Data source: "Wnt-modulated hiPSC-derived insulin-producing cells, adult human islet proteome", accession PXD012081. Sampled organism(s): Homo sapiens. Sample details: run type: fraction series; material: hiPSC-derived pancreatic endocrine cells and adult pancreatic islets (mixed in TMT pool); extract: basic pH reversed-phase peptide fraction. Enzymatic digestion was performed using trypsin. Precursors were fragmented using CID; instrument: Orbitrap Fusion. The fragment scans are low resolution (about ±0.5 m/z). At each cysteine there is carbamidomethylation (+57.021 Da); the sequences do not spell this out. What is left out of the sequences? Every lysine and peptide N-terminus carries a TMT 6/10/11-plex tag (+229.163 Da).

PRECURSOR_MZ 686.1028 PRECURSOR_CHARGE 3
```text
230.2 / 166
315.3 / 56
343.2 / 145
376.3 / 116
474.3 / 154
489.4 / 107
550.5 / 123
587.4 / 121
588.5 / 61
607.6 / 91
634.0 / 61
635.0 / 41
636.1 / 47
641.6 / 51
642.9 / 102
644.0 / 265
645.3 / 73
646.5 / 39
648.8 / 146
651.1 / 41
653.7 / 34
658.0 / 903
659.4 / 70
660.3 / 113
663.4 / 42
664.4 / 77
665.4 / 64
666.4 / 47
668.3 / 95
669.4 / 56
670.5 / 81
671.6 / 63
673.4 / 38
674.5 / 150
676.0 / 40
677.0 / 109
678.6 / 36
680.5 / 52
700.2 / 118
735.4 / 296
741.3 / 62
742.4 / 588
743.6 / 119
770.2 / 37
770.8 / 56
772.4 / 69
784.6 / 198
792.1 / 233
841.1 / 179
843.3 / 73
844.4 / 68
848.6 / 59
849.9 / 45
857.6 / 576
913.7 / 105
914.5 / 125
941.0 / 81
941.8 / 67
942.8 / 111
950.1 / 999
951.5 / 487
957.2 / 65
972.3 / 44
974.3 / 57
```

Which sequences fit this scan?
IMIANANKPGVLK
Probability correct: 0.99

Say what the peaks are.
b8^2+ (658.0), y5 (742.4), y12^2+ (857.6), y10^2+ or b10^2+ (735.4), y11^2+ (792.1), b11^2+ (784.6), b12^2+ (841.1), b2 (474.3), b8-18^2+ (648.8), b1 (343.2), y6^2+ (550.5), b3 (587.4), y5 13C (743.6), y9^2+ (700.2), y1 (376.3), y2 (489.4), y8^2+ (642.9), y7^2+ (607.6), b5 (772.4), a1 (315.3)

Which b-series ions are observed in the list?
b1, b2, b3, b5, b8, b11 and b12.

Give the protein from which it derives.
Calmegin (CLGN, O14967), residues 448 to 460.